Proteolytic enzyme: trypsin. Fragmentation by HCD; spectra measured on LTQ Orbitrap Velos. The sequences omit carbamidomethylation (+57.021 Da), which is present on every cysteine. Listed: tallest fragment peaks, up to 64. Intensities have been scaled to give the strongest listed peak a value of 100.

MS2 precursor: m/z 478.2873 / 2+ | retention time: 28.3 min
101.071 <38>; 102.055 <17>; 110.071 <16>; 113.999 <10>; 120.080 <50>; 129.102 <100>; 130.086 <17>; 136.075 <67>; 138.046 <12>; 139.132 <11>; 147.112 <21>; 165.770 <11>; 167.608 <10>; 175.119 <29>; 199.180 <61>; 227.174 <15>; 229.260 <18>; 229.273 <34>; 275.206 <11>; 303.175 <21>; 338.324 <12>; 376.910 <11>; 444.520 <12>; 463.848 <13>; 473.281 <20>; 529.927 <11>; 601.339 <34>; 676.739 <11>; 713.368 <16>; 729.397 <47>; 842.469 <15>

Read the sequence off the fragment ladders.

Neutral mass 954.560 Da (precursor m/z 478.2873, 2+).

y series, C-terminal residue first, counted from water plus a proton (19.018):
y1 175.119: +156.101 = R
y2 303.175: +128.056 = Q
y4 473.281: +170.106 = a gap, perhaps A + V, or G + L/I
y5 601.339: +128.058 = Q
y6 729.397: +128.058 = Q
From: last y ion; to: whole peptide (MH+); difference: 226.17 = a mass that would fit L/I + L/I

So far the sequence reads <gap 226.17>QQ<gap 170.106>QR, with masses in place of the unread parts.

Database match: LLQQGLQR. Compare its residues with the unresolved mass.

- LL: calculated 226.168, observed 226.17
- GL: calculated 170.106, observed 170.106
Peptide mass: 954.561 Da (calculated).

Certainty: very high, 99%
Fragment annotation: 175.119 y1, 303.175 y2, 473.281 y4, 601.339 y5, 729.397 y6, 227.174 b2, 199.180 a2, 101.071 Imm-Q